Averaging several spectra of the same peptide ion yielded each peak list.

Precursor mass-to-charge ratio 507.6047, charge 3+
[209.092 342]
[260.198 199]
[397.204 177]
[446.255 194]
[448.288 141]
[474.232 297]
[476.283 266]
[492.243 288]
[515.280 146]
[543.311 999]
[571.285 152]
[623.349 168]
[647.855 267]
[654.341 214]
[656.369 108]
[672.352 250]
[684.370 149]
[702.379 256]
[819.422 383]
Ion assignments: y2 at 260.20, y4 at 446.26, y5 at 543.31, y6 at 672.35, y7 at 819.42, y9²⁺ at 515.28, y12²⁺ at 647.86, b5 at 492.24, b7 at 702.38, y6-H2O at 654.34, b2-H2O at 209.09, b5-H2O at 474.23, b6-H2O at 571.29, b7-H2O at 684.37, int PGEL at 397.20, int PPAPL at 476.28, int PPAPLF at 623.35
Proposed sequence: EPPPAPLFEPGELK
Estimated confidence: firm, 99%
Other contenders: none found
PTMs: none | Molecular formula: C72H109N15O21 | Monoisotopic mass: 1519.7922 Da | Explained intensity: 95% | Bonds covered: 7 of 13 | Residues whose order the peaks leave open: E1-P2, P3-A5, P6-L7, G11-E12, L13-K14

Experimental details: This one is from Zea mays. MS/MS fragmentation: CID.